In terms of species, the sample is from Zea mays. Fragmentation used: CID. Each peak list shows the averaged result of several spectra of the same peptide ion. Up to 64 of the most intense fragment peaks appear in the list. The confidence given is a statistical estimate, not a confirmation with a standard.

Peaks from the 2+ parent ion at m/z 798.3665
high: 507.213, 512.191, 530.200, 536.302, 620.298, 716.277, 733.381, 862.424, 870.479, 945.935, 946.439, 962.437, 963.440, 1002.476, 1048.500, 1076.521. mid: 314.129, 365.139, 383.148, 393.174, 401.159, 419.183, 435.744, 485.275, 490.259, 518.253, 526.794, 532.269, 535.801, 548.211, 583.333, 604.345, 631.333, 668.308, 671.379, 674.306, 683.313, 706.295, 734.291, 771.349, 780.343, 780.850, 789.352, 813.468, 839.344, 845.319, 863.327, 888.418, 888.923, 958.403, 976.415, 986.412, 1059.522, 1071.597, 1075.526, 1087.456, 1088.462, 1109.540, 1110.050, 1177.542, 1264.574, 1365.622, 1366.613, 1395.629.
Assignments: 393.174 -> y3 +DMK, 507.213 -> y4 +N, 620.298 -> y5 +L, 733.381 -> y6 +L, 862.424 -> y7 +E, 1048.500 -> y8 +W, 1177.542 -> y9 +E, 1264.574 -> y10 +S, 1365.622 -> y11 +T, 683.313 -> y11²⁺, 548.211 -> b5, 734.291 -> b6 +W, 863.327 -> b7 +E, 976.415 -> b8 +L, 674.306 -> y11-H2O²⁺, 314.129 -> b3-H2O, 401.159 -> b4-H2O, 530.200 -> b5-H2O, 716.277 -> b6-H2O, 845.319 -> b7-H2O, 958.403 -> b8-H2O, 706.295 -> a6, 789.352 -> precursor-H2O²⁺, 1366.613 -> y11+i
Potential peptides:
* ETTSEWELLNDMK (99%)
PTMs: none | Molecular formula: C68H106N16O26S | Monoisotopic mass: 1594.7185 Da | Matched intensity: 45% | Cleavages seen: 9 of 12 | Order not fixed by the main ion series: E1-T2, D11-K13